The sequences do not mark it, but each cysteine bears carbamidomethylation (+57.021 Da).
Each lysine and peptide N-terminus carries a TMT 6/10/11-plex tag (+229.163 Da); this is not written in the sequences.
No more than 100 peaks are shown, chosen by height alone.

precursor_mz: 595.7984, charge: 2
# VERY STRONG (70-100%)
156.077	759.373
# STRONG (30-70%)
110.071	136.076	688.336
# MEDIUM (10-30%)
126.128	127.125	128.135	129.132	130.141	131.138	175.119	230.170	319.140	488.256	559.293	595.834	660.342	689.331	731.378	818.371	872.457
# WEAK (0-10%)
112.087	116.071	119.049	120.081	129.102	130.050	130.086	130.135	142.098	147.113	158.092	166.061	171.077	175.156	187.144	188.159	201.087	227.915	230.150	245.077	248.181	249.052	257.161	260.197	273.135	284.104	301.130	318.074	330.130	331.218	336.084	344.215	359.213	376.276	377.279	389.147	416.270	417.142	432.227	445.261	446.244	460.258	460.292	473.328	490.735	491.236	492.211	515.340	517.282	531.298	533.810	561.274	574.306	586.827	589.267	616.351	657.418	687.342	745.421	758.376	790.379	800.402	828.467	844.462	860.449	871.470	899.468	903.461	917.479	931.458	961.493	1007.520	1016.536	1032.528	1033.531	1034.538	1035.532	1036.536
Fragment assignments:
* 156.077 = y1
* 759.373 = b5
* 688.336 = b4
* 110.071 = imm H
* 136.076 = imm Y
* 128.135 = reporter ion
* 130.141 = reporter ion
* 872.457 = b6
* 731.378 = a5
* 129.132 = reporter ion
* 127.125 = reporter ion
* 126.128 = reporter ion
* 559.293 = b3
* 488.256 = b2
* 230.170 = tag ion
* 319.140 = y2
* 660.342 = a4
* 131.138 = reporter ion
* 844.462 = a6
* 301.130 = y2-H2O
* 359.213 = b1
* 331.218 = a1
* 531.298 = a3
* 201.087 = internal EA
* 460.258 = a2
* 130.135 = reporter ion
* 330.130 = internal EAE
* 432.227 = y3
Best match: EEAEALYH
Confidence: 0.99
Runners-up: nothing close
Calculated mass: 1189.5818 Da; Intensity explained: 73%; Bond coverage: 7 of 7; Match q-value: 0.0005; Organism: Homo sapiens; Observed mass: 1189.582 Da; Peptide ends: one end was not made by the enzyme; Stretches of unproven order: none

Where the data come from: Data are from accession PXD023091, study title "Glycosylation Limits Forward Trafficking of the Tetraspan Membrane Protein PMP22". Species sampled: Homo sapiens. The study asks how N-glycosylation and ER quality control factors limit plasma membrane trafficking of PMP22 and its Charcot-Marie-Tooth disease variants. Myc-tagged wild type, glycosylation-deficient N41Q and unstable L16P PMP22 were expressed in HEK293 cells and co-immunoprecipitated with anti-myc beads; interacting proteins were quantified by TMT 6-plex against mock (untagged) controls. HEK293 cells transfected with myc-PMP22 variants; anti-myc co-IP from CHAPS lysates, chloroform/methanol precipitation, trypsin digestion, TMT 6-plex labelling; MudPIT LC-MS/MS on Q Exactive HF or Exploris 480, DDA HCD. Sample details: strain: HEK293; material: cell lysate; treatment: anti-myc co-immunoprecipitation (PMP22 bait); extract: anti-myc immunoprecipitate; method: TMT 6-plex, MudPIT LC-MS/MS. Proteins were subjected to digestion with trypsin. Fragmentation | HCD.